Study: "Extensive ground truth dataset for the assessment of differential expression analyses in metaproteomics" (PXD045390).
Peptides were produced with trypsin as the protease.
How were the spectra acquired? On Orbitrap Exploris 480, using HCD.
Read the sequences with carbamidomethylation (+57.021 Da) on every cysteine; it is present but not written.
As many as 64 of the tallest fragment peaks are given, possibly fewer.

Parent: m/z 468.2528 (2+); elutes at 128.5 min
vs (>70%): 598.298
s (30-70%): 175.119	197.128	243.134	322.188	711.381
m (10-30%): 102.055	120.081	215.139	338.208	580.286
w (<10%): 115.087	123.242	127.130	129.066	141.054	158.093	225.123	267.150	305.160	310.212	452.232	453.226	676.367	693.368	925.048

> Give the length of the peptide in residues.
Residue count: 7.

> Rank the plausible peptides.
(pyro)-QILEFFR, very likely, 90%

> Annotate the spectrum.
[(102.055, "Imm-E"), (120.081, "Imm-F"), (158.093, "y1-NH3"), (175.119, "y1"), (197.128, "a2"), (215.139, "int LE-CO"), (225.123, "b2"), (243.134, "int LE"), (305.160, "y2-NH3"), (310.212, "a3"), (322.188, "y2"), (338.208, "b3"), (452.232, "y3-NH3"), (580.286, "y4-H2O"), (598.298, "y4"), (693.368, "y5-H2O"), (711.381, "y5")]

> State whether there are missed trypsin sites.
Count: 0.

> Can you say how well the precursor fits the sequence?
Error -0.2 ppm vs. calculated m/z 468.2529.

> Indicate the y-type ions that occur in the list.
y1, y2, y4 and y5.